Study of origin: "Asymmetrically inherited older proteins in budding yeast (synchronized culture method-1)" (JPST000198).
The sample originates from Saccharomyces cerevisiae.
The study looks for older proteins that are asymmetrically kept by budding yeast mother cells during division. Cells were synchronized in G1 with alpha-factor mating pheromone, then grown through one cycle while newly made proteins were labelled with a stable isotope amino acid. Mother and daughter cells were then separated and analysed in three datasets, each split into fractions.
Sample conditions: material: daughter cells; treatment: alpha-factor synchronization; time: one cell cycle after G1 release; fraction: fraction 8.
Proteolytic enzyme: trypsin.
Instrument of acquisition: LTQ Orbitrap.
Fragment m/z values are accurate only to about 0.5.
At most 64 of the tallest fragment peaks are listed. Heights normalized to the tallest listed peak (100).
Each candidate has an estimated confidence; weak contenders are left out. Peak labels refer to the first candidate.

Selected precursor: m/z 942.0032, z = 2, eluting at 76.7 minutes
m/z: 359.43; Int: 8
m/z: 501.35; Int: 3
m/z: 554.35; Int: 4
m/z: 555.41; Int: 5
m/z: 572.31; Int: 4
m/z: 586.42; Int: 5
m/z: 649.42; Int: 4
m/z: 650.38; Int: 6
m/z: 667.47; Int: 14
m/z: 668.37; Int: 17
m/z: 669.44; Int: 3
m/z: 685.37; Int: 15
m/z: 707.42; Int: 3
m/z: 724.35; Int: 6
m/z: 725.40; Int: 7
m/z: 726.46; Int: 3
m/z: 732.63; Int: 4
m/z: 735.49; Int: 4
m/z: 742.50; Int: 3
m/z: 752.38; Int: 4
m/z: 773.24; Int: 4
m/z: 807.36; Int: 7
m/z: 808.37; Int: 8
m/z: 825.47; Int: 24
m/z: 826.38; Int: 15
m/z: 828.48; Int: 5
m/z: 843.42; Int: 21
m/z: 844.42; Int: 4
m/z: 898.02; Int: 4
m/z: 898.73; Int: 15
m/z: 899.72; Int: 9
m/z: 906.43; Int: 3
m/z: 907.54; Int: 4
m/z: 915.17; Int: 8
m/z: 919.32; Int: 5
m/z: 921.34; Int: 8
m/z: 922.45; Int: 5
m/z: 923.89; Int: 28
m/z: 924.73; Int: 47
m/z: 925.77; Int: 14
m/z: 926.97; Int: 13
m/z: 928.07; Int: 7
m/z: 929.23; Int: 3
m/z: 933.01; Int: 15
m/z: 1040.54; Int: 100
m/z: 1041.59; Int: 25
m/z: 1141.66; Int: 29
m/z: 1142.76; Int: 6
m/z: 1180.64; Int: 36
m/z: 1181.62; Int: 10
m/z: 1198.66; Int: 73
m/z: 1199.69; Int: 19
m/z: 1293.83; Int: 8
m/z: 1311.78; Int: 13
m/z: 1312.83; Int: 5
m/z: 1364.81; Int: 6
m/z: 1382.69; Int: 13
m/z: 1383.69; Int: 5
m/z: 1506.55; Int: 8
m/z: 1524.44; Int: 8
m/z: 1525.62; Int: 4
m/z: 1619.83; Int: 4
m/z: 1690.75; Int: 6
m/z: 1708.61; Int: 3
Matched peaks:
- 359.43: y3
- 501.35: b5
- 554.35: b6-H2O
- 555.41: b6-NH3
- 572.31: b6
- 586.42: y5
- 667.47: b7-H2O
- 668.37: b7-NH3
- 669.44: b7-NH3 isotope
- 685.37: b7
- 724.35: b8-H2O
- 725.40: b8-NH3
- 726.46: b8-NH3 isotope
- 742.50: b8
- 825.47: b9-H2O
- 828.48: y7
- 843.42: b9
- 844.42: b9 isotope
- 933.01: p-H2O++
- 1040.54: y9
- 1041.59: y9 isotope
- 1141.66: y10
- 1142.76: y10 isotope
- 1180.64: y11-H2O
- 1198.66: y11
- 1199.69: y11 isotope
- 1311.78: y12
- 1312.83: y12 isotope
- 1364.81: y13-H2O
- 1382.69: y13
- 1619.83: b16-H2O
Call: NSSIVALGTPDNQNILAR
Reliability: 99%
Modifications: none; Share of listed intensity explained: 64%; Protein match: Protein LDB17 (LDB17, Q12342)